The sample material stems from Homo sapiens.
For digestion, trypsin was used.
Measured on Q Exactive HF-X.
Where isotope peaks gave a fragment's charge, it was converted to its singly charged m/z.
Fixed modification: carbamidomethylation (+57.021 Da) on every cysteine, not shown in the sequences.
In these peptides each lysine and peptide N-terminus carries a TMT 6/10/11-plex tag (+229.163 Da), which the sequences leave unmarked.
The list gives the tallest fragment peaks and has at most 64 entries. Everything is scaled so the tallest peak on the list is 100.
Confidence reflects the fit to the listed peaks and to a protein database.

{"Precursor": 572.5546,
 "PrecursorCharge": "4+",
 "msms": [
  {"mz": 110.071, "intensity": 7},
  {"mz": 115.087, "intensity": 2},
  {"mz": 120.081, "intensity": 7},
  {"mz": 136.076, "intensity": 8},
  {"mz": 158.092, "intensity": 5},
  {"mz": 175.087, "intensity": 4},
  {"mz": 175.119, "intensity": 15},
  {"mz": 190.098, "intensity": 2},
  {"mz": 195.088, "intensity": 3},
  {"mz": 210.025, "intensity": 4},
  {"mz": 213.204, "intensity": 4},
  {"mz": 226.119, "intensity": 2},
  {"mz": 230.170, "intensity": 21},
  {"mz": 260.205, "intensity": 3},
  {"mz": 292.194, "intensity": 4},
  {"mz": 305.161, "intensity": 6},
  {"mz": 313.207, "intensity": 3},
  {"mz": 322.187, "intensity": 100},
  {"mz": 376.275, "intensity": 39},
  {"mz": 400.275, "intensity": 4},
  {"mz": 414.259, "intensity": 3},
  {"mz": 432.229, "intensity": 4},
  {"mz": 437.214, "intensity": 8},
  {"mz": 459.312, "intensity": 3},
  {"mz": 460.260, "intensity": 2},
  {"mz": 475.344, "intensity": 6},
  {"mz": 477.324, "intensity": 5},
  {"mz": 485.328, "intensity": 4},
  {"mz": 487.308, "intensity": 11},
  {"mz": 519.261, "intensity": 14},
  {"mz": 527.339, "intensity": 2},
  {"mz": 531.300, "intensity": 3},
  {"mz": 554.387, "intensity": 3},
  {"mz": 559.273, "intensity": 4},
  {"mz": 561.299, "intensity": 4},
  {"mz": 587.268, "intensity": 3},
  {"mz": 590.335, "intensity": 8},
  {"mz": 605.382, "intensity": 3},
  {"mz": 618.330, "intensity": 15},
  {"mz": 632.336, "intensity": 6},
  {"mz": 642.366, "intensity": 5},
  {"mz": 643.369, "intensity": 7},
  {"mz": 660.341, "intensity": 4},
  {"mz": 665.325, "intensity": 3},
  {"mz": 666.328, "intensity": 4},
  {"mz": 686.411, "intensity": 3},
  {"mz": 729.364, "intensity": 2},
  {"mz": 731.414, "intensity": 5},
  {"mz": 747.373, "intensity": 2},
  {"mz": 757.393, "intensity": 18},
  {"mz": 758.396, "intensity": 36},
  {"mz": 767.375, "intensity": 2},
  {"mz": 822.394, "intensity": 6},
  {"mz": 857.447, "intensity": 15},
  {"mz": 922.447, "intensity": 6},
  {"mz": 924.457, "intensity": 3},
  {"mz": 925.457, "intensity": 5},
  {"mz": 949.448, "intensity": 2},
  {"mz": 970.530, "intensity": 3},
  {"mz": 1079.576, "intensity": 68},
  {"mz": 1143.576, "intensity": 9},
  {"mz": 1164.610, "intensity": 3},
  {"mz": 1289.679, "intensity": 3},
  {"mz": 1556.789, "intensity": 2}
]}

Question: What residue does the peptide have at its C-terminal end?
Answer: Arginine, symbol R.

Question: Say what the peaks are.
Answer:
  175.12 y1 +R
  561.30 y5
  632.34 y6 +A
  857.45 y8 +PQ
  970.53 y9 +L
  1164.61 y11 +GH
  1556.79 y15
  432.23 b2 +SD
  519.26 b3 +S
  618.33 b4 +V
  731.41 b5 +L
  158.09 y1-NH3
  590.34 a4
  110.07 immonium H
  230.17 tag ion

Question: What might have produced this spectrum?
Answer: SDSVLPASHGHLPQAGSLER
Reliability: firm, 99%

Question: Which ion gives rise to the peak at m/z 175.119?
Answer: What appears at m/z 175.119 is y1, namely the last residue (R), charge 1+.